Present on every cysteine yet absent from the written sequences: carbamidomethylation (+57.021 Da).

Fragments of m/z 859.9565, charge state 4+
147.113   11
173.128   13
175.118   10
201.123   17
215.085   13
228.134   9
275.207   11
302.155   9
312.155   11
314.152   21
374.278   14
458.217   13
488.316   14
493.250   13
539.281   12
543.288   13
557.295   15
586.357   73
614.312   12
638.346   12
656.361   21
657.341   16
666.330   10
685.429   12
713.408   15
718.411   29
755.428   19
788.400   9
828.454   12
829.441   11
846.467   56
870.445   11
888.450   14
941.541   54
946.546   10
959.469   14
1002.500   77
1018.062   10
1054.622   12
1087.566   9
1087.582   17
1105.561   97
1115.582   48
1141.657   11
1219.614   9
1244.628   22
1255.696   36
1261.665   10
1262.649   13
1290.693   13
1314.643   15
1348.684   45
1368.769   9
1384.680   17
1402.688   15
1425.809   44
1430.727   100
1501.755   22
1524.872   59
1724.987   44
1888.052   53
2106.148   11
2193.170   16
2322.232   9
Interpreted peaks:
  147.113 y1
  275.207 y2
  374.278 y3
  586.357 y5
  685.429 y6
  941.541 y9
  1054.622 y10
  1141.657 y11
  1255.696 y12
  1368.769 y13
  1425.809 y14
  713.408 y14(2+)
  1524.872 y15
  1724.987 y17
  1888.052 y18
  1018.062 y19(2+)
  2106.148 y20
  2193.170 y21
  2322.232 y22
  543.288 b5
  888.450 b8
  1002.500 b9
  1115.582 b10
  1244.628 b11
  666.330 b12(2+)
  1402.688 b13
  870.445 b8-H2O
  1314.643 b12-NH3
  1384.680 b13-H2O
  1087.582 a10
  173.128 int(SL-CO)
  201.123 int(SL)
  228.134 int(NL)
  312.155 int(VPD)
Candidate peptides:
  ASLDRPFTNLESAFYSIVGLNSLGAQVPDVKK, 0.99
Molecular formula: C155H246N40O48
Precursor error: -2.0 ppm
Intensity explained: 55%
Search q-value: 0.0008
Observed mass: 3435.797 Da

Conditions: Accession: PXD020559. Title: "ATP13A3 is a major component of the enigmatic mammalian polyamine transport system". Sampled organism(s): Cricetulus griseus. Conditions of this sample: strain: CHO cells; material: cells; extract: membrane fraction. Cleavage enzyme: trypsin. The peptides were measured on Q Exactive HF. Charge deconvolution was applied to those fragments whose charge was readable.